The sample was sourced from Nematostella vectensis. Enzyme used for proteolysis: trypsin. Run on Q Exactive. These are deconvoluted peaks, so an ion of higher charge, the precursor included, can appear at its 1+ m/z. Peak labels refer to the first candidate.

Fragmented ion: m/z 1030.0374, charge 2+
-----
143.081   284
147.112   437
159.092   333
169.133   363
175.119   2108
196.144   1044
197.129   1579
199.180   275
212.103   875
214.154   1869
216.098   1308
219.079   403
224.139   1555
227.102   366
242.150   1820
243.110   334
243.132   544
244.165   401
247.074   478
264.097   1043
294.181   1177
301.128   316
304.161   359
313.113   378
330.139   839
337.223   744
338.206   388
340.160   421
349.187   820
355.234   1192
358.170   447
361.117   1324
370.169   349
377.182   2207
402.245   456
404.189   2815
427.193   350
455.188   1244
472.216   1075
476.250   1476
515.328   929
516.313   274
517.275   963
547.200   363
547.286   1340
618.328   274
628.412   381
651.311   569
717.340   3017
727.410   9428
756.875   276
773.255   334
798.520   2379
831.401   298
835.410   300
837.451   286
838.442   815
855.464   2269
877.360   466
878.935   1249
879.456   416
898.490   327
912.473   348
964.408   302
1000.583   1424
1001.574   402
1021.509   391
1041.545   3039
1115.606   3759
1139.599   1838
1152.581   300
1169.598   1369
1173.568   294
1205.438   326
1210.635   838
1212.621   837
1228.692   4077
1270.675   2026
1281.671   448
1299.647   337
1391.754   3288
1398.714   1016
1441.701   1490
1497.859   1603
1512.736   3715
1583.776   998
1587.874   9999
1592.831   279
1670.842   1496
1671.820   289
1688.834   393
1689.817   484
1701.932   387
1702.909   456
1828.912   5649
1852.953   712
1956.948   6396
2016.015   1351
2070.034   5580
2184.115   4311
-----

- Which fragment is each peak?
  b2 (143.08), y1 (175.12), b3-18 (212.10), int. SQN (330.14), b4-18 (340.16), b4 (358.17), y3 (402.25), int. SQNP (427.19), b5-17 (455.19), b5 (472.22), y4 (515.33), y5 (628.41), b7-17 (651.31), y7 (798.52), b8 (831.40), y9 (1000.58), y10 (1115.61), y11 (1228.69), y12 (1391.75), y14 (1587.87), y15 (1701.93)

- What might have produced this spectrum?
    AASQNPVYLDSDGLLLNLR	0.90

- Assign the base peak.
  m/z 1587.874 is y14: the last 14 residues (PVYLDSDGLLLNLR), charge 1+.

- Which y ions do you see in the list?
  y1, y3, y4, y5, y7, y9, y10, y11, y12, y14 and y15.